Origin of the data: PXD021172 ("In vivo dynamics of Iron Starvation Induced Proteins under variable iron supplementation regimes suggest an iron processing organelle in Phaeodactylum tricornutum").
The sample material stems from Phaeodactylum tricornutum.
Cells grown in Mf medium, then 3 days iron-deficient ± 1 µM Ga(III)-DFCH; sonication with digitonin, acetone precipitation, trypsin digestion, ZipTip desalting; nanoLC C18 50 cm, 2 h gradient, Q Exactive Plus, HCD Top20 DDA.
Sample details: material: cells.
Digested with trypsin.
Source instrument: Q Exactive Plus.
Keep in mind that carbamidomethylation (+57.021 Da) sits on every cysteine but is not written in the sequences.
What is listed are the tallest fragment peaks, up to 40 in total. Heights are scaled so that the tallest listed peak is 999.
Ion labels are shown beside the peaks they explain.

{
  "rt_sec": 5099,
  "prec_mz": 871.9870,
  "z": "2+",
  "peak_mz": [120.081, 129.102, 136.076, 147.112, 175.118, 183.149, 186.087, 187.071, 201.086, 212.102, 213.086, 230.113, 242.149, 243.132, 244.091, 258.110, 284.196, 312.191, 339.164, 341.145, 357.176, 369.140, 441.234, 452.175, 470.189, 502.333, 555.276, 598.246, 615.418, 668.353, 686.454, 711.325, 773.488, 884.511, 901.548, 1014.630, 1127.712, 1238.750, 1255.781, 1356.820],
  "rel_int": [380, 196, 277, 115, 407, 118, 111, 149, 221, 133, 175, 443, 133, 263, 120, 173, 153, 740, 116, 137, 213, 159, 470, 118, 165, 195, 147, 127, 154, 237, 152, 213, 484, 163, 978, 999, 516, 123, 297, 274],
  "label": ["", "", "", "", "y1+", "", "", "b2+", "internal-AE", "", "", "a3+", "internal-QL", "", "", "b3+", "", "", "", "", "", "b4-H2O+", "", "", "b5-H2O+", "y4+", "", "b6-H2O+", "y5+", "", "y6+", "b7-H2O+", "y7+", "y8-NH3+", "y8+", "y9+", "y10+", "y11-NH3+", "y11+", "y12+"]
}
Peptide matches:
* EGAETQLIQSALTLLR - 99%
Formula: C75H131N21O26 | Calculated monoisotopic mass: 1741.9574 Da | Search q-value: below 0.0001 | Protein match: Uncharacterized protein (PHATRDRAFT_38174, B7G553) | Neutral mass: 1741.959 Da